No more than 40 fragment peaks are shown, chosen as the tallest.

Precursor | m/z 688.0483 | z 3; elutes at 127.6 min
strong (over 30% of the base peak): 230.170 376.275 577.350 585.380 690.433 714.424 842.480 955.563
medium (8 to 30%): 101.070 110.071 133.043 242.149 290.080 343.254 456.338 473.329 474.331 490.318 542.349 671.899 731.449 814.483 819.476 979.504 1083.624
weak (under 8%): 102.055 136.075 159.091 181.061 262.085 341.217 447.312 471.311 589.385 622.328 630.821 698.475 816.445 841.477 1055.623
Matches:
1. (+229.16)-LLEEQLQC(+57.02)EISNK(+229.16), probability 99%
Modifications: a TMT 6/10/11-plex tag on the N-terminus, carbamidomethylation on C8 and a TMT 6/10/11-plex tag on K13 | Elemental formula: C83[13C]8H154N20[15N]2O29S | Theoretical neutral mass: 2061.1182 Da | Mass error: +2.4 ppm | Intensity explained: 80% | Cleavages seen: 12 of 12 | Source protein: Ribosome receptor lysine/proline rich domain-containing protein (KTN1, A0ABI7YP03) | Species: Felis catus | Stretches of unproven order: none
Peaks accounted for:
mz,ion
101.070,imm Q
102.055,imm E
133.043,imm C(cam)
230.170,intact tag
242.149,internal-QL
262.085,internal-C(+57.02)E-CO
290.080,internal-C(+57.02)E
343.254,b1
376.275,y1
456.338,b2
490.318,y2
577.350,y3
585.380,b3
690.433,y4
714.424,b4
814.483,a5
819.476,y5
842.480,b5
955.563,b6
979.504,y6
1055.623,a7
1083.624,b7

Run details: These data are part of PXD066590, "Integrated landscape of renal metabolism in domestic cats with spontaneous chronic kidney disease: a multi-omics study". Organism of origin: Felis catus. Proteins were proteolysed with trypsin. Spectrometer: Orbitrap Fusion Lumos.